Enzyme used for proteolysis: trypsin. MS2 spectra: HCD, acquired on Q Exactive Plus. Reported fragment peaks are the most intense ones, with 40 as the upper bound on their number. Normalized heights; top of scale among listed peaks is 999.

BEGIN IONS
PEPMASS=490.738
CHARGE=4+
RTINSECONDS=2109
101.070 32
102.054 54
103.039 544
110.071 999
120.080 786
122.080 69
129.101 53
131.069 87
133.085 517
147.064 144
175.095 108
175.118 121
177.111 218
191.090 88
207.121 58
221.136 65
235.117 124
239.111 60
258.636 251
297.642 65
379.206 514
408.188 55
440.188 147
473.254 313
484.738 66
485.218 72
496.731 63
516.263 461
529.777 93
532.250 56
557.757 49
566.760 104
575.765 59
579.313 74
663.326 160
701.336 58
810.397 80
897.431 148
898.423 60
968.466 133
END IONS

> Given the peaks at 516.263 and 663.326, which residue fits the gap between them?
Gap of 147.063 observed, consistent with residue mass 147.068 for phenylalanine (F).

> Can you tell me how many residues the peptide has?
The peptide has 16 residues.

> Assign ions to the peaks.
175.118  y1
379.206  y3
516.263  y4
258.636  y4²⁺
663.326  y5
810.397  y6
897.431  y7
968.466  y8
484.738  y8²⁺
239.111  b2
485.218  b4
440.188  b7²⁺
496.731  b8²⁺
532.250  b9²⁺
575.765  b10²⁺
566.760  b10-H2O²⁺
101.070  Q immonium
102.054  E immonium
110.071  H immonium
120.080  F immonium

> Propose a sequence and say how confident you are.
HTM(+15.99)VHEQIASFFHGFR [very strong]

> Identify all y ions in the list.
y1, y3, y4, y5, y6, y7 and y8.

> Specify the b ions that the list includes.
b2, b4, b7, b8, b9 and b10.

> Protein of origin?
Citrate synthase (VC_2092, Q9KQA8), residues 113 to 128.

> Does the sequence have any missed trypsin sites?
It has none.